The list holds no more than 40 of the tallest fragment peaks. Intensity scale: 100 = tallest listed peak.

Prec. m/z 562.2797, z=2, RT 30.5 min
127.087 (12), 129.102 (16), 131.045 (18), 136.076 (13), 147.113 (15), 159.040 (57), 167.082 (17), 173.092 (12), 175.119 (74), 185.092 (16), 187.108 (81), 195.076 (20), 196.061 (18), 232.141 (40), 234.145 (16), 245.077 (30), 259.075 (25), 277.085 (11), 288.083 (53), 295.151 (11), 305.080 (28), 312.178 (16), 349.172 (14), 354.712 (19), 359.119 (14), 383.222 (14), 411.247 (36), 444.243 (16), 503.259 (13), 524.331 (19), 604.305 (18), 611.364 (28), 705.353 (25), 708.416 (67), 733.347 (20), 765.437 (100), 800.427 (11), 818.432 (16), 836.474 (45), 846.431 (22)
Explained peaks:
  175.12 y_1
  312.18 y_2
  411.25 y_3
  524.33 y_4
  611.36 y_5
  708.42 y_6
  354.71 y_6 2+
  765.44 y_7
  383.22 y_7 2+
  836.47 y_8
  159.04 b_1
  288.08 b_2
  359.12 b_3
  295.15 y_2-NH3
  131.05 a_1
  167.08 int PS-H2O
  185.09 int PS
Match: [Carbamyl]-DEAGPSIVHR [0.99]
Mods: carbamylation on the N-terminus; Molecular formula: C46H74N16O17; Precursor mass error: +2.7 ppm; Matched intensity: 55%; Residues whose order the peaks leave open: none

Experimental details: Sample source (organism): Homo sapiens. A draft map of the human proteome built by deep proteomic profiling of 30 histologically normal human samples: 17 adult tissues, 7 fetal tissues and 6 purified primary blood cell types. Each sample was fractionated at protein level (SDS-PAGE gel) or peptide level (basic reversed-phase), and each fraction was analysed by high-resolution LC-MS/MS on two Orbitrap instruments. Experimental condition: clinical group: histologically normal; time: adult; material: heart; extract: basic reversed-phase peptide fractionation; method: basic reversed-phase fractionation, LTQ Orbitrap Elite; fraction: 05. Fragmented by HCD.